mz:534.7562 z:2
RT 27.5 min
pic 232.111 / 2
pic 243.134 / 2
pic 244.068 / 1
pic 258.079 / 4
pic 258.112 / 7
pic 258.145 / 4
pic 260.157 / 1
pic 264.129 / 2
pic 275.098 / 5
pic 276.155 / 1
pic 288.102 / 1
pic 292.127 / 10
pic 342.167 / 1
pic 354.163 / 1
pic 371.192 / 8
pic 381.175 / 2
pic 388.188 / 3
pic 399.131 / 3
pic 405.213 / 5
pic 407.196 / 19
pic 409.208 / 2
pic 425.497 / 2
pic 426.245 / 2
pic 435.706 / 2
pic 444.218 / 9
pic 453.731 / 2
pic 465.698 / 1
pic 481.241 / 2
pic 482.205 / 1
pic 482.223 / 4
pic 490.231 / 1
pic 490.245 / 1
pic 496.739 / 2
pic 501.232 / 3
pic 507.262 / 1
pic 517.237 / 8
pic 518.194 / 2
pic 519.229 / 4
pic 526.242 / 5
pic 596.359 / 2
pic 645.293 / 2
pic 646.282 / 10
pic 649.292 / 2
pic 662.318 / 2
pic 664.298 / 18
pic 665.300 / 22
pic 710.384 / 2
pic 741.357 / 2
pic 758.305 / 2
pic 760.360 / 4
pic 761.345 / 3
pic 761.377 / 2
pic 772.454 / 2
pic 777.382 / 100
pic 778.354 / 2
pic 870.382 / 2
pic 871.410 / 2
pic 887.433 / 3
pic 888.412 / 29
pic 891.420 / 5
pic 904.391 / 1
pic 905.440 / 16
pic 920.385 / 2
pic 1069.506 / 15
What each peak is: LE internal at 243.134, y2-H2O at 258.145, y2 at 276.155, b2 at 292.127, QLE internal at 371.192, b3-NH3 at 388.188, b3 at 405.213, y3 at 407.196, y7-H2O²⁺ at 444.218, EQME internal at 518.194, precursor-NH3²⁺ at 526.242, b5-NH3 at 645.293, y5-H2O at 646.282, b5 at 662.318, y5 at 664.298, y6-NH3 at 760.360, y6 at 777.382, y7-H2O at 887.433, y7-NH3 at 888.412, b7-H2O at 904.391, y7 at 905.440
Assignment: YQLEQMEK
Match probability: 99%
PTMs: none | Elemental formula: C46H73N11O16S | Calculated monoisotopic mass: 1067.4957 Da | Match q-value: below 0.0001 | Measured neutral mass: 1067.498 Da | Residues whose order the peaks leave open: E4-Q5, E7-K8

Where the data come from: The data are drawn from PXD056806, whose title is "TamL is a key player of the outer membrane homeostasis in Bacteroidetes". Source species: Flavobacterium johnsoniae. Sample details: medium: CYE medium. The protease here was trypsin. Mass spectrometer used: timsTOF Pro.